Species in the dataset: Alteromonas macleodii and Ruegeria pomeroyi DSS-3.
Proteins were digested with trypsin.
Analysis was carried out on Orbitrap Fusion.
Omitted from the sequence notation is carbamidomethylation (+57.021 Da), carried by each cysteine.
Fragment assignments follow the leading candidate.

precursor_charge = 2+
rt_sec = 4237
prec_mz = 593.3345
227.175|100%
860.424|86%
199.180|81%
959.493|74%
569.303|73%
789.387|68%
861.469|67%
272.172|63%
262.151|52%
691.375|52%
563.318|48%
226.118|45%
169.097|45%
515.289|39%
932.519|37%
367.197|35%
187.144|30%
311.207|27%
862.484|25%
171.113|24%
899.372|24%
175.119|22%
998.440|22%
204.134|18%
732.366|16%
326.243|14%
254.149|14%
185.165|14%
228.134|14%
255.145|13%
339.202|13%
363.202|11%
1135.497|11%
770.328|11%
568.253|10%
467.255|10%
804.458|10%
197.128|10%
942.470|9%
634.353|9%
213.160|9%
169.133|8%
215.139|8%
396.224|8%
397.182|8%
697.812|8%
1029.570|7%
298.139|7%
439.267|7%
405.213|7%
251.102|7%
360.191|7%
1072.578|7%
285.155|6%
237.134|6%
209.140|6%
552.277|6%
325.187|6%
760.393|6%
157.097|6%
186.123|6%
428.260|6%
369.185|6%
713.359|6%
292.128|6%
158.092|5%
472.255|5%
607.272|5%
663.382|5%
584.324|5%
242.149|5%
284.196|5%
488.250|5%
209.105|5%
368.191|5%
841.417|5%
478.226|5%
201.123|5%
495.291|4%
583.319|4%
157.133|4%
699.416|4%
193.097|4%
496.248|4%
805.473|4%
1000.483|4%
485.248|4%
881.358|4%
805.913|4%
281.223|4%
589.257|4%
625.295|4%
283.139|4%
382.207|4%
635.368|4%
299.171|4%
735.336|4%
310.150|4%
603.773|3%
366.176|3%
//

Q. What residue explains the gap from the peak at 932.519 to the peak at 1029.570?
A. Gap of 97.051 observed, consistent with residue mass 97.053 for proline (P).

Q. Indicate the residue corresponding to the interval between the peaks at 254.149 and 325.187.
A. The residue mass of alanine (A) is 71.037, which matches the gap of 71.038.

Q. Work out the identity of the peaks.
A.
204.13,y(2) +GK
367.20,y(3) +Y
563.32,y(5) +PV
634.35,y(6) +A
691.38,y(7) +G
804.46,y(8) +L
932.52,y(10) +AG
1029.57,y(11) +P
515.29,y(11)²⁺
157.10,b(2) +GV
254.15,b(3) +P
325.19,b(4) +A
382.21,b(5) +G
495.29,b(6) +L
186.12,y(2)-H2O
584.32,parent-H2O²⁺
226.12,internal PAG
228.13,internal GLG
242.15,internal AGL
299.17,internal AGLG
339.20,internal PAGL
360.19,internal PVY
396.22,internal PAGLG

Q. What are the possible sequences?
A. GVPAGLGAPVYGK - 99%
Probable second peptide in the scan: ILVAGYPAEPR, charge 2, m/z 593.33; its peaks: y(1) 175.12, b(2) 227.18, y(2) 272.17, b(3) 326.24, y(5) 569.30, y(6) 732.37, y(7) 789.39, y(8) 860.42, y(9) 959.49, y(10) 1072.58